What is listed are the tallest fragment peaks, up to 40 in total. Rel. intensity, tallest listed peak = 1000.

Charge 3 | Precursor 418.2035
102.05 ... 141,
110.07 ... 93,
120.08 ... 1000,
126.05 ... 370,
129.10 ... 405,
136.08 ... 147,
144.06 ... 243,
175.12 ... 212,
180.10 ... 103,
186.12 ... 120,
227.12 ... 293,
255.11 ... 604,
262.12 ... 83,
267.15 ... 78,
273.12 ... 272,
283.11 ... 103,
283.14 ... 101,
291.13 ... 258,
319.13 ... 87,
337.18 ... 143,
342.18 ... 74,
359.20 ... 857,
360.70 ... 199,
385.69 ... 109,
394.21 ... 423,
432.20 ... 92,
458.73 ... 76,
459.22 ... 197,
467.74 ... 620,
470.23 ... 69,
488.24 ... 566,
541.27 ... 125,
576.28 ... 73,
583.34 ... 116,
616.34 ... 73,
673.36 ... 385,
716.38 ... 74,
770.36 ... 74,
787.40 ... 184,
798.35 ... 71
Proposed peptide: [+42.0106]-EFFNGKEPSR
Chance of being right: 0.99
Lower-ranked matches: nothing close
Modified residues: acetylation on the N-terminus | Theoretical neutral mass: 1251.5884 Da | Explained intensity: 65% | Backbone bonds with an ion: 8 of 9 | From protein: Endoplasmic reticulum chaperone BiP (HSPA5, P11021) | Taxon: Homo sapiens | Residues whose order the peaks leave open: P8-S9
Labelled peaks: 102.05 is imm E; 120.08 is imm F; 144.06 is a1+; 175.12 is y1+; 180.10 is y3++; 186.12 is int GK; 262.12 is int FN; 291.13 is a2+; 319.13 is b2+; 337.18 is y6++; 342.18 is y3-NH3+; 359.20 is y3+; 385.69 is y7-NH3++; 394.21 is y7++; 458.73 is y8-H2O++; 459.22 is y8-NH3++; 467.74 is y8++; 488.24 is y4+; 541.27 is y9++; 616.34 is y5+; 673.36 is y6+; 787.40 is y7+

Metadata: The material is from Homo sapiens. Protease: trypsin. Tandem mass spectra were obtained by HCD.